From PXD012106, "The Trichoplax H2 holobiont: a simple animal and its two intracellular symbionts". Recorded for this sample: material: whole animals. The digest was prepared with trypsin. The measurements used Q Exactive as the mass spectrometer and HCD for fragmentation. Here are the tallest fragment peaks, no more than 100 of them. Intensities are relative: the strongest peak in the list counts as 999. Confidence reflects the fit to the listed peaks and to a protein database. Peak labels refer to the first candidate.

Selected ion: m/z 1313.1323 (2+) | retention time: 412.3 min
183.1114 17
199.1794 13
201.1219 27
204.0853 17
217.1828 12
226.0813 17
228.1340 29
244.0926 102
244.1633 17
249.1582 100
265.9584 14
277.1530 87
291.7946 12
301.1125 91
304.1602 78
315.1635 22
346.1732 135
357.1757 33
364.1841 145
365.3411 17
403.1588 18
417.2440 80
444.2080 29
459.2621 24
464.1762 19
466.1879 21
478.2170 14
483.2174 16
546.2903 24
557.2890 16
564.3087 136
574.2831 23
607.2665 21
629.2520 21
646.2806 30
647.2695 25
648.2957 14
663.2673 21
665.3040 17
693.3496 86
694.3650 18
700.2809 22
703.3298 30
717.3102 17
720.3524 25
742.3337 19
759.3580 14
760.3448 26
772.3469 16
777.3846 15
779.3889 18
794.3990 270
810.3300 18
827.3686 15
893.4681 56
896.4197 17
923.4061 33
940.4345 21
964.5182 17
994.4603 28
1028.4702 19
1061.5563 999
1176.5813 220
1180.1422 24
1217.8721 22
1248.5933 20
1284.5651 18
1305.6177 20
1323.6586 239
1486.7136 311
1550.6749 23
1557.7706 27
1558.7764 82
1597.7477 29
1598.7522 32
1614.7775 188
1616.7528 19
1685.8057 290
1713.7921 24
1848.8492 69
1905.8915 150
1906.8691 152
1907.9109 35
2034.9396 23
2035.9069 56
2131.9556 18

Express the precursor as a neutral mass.
Evaluating 2 × (m/z − 1.00728) gives 2624.250 Da.

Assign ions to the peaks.
ion	m/z
y2	304.1602
y3	417.2440
y4	564.3087
y5	693.3496
y6	794.3990
y7	893.4681
y9	1061.5563
y10	1176.5813
y11	1323.6586
y12	1486.7136
y13	1614.7775
y14	1685.8057
y16	1905.8915
y17	2034.9396
b2	277.1530
b3	364.1841
b6	720.3524
b8	940.4345
y13-17	1597.7477
y18-17	2131.9556
b3-18	346.1732
b4-18	459.2621
b5-17	574.2831
b6-17	703.3298
b7-18	759.3580
b7-17	760.3448
b8-17	923.4061
a2	249.1582
internal SL-18	183.1114
internal SL	201.1219
internal NE-18	226.0813
internal LN	228.1340
internal NE	244.0926
internal NEG	301.1125
internal SLN	315.1635
internal LNE	357.1757
internal SLNE	444.2080
internal NEGY	464.1762
y13-17 M+1	1598.7522

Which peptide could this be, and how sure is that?
IYSLNEGYAQYFDPAVTEFLER
Match confidence: 99%

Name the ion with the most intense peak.
Identity of m/z 1061.5563: y9 - the last 9 residues (PAVTEFLER), charge 1+.

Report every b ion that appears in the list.
b2, b3, b6 and b8.

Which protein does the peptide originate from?
Fructose-1,6-bisphosphatase isozyme 2 (TRIADDRAFT_37385, B3RSK4, Trichoplax adhaerens), residues 213 to 234.